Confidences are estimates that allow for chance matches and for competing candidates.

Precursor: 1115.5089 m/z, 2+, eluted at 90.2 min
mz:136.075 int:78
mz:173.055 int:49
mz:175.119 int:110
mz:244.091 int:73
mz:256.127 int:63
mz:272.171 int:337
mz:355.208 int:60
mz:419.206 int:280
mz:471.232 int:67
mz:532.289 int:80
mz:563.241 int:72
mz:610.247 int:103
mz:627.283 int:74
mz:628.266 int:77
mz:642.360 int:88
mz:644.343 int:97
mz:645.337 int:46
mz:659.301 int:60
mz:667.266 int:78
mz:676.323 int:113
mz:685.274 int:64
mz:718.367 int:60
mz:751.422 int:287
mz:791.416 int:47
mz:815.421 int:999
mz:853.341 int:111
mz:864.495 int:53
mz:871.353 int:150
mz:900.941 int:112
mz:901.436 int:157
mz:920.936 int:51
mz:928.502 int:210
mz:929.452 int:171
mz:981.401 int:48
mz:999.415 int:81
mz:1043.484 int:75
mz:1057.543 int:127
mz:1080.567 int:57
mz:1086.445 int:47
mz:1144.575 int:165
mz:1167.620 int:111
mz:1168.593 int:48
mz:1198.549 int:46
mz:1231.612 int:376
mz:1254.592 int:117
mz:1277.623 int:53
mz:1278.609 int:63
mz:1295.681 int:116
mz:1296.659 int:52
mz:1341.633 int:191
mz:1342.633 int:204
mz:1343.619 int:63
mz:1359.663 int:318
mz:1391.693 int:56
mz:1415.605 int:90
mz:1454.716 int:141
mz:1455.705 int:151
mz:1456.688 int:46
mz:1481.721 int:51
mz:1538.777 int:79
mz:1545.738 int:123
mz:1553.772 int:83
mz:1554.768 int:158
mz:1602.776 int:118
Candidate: DGAEGPTGWQSSELPWLM(ox)PR
Estimated confidence: 90%
Molecular formula: C98H144N26O32S; Theoretical neutral mass: 2229.0161 Da; Backbone bonds with an ion: 17 of 19; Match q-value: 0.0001; Order not shown by the fragments: D1-G2, P6-T7
Assigned peaks: 173.055 [b(2)+] | 175.119 [y(1)+] | 244.091 [b(3)+] | 256.127 [internal GPT] | 272.171 [y(2)+] | 355.208 [y(3)-CH4SO+] | 419.206 [y(3)+] | 532.289 [y(4)+] | 610.247 [b(7)-H2O+] | 667.266 [b(8)-H2O+] | 685.274 [b(8)+] | 718.367 [y(5)+] | 751.422 [y(6)-CH4SO+] | 815.421 [y(6)+] | 853.341 [b(9)-H2O+] | 871.353 [b(9)+] | 900.941 [y(15)++] | 901.436 [y(15)++ 13C] | 920.936 [y(16)-NH3++] | 928.502 [y(7)+] | 929.452 [y(16)++] | 981.401 [b(10)-H2O+] | 999.415 [b(10)+] | 1057.543 [y(8)+] | 1086.445 [b(11)+] | 1144.575 [y(9)+] | 1231.612 [y(10)+] | 1342.633 [y(11)-NH3+] | 1359.663 [y(11)+] | 1415.605 [b(14)+] | 1538.777 [y(13)-CH4SO+] | 1545.738 [y(12)+] | 1602.776 [y(13)+]

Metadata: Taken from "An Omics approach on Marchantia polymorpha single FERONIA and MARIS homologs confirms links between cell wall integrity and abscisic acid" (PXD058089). This sample is of Marchantia polymorpha origin. The sample: run type: fraction series; material: thallus with rhizoids; pooled conditions: Tak-1, Tak-2, Mpfer-1, Mpmri-1; extract: strong cation exchange fractionation; fraction: SCX fraction 7. Proteins were subjected to digestion with trypsin. Instrument: Q Exactive Plus, HCD.